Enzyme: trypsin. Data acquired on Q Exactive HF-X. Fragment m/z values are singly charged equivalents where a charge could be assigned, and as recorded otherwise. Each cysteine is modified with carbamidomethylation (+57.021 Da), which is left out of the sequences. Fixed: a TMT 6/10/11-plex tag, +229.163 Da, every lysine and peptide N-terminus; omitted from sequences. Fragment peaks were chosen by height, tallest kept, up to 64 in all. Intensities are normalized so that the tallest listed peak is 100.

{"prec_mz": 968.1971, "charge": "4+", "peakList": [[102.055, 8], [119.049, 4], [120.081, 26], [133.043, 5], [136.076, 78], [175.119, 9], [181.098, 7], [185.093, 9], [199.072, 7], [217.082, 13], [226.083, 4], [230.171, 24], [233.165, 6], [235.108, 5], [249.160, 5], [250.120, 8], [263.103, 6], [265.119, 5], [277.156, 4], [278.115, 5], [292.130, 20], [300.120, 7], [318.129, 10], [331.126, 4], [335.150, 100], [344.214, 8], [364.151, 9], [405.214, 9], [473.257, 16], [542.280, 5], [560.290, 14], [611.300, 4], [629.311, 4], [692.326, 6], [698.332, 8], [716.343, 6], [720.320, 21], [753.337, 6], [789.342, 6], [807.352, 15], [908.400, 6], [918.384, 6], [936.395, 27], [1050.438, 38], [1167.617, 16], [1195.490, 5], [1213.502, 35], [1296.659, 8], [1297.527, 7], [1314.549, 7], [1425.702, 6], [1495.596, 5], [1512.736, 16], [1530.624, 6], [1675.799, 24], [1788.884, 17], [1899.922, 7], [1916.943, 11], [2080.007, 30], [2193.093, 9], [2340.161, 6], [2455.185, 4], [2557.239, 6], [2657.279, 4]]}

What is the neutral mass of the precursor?
Computed: 3868.759 Da. Method: (m/z − 1.00728) × 4.

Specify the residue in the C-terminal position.
Arginine, R.

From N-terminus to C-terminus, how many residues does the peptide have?
28 amino acid residues.

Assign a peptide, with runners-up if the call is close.
NESCSENYTTDFIYQLYSEEGKGVFDCR
Match confidence: firm

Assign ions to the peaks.
imm(E) (102.06) | imm(F) (120.08) | imm(C(cam)) (133.04) | imm(Y) (136.08) | y1 (175.12) | int. ES-18 (199.07) | int. ES (217.08) | intact tag (230.17) | int. DF-28 (235.11) | int. IY-28 (249.16) | int. NY-28 (250.12) | int. DF (263.10) | int. YT (265.12) | int. IY (277.16) | int. NY (278.12) | int. YQ (292.13) | int. TTD-18 (300.12) | int. TTD (318.13) | int. SEN (331.13) | y2 (335.15) | b1 (344.21) | int. TDF (364.15) | int. IYQ (405.21) | b2 (473.26) | b3-18 (542.28) | b3 (560.29) | a4 (692.33) | b4 (720.32) | y6 (753.34) | b5-18 (789.34) | b5 (807.35) | a6 (908.40) | b6-18 (918.38) | b6 (936.40) | b7 (1050.44) | y8 (1167.62) | b8-18 (1195.49) | b8 (1213.50) | y9 (1296.66) | b9-17 (1297.53) | b9 (1314.55) | y10 (1425.70) | y11 (1512.74) | b11 (1530.62) | y12 (1675.80) | y13 (1788.88) | y14-17 (1899.92) | y14 (1916.94) | y15 (2080.01) | y16 (2193.09) | y17 (2340.16) | y18 (2455.19) | y20 (2657.28)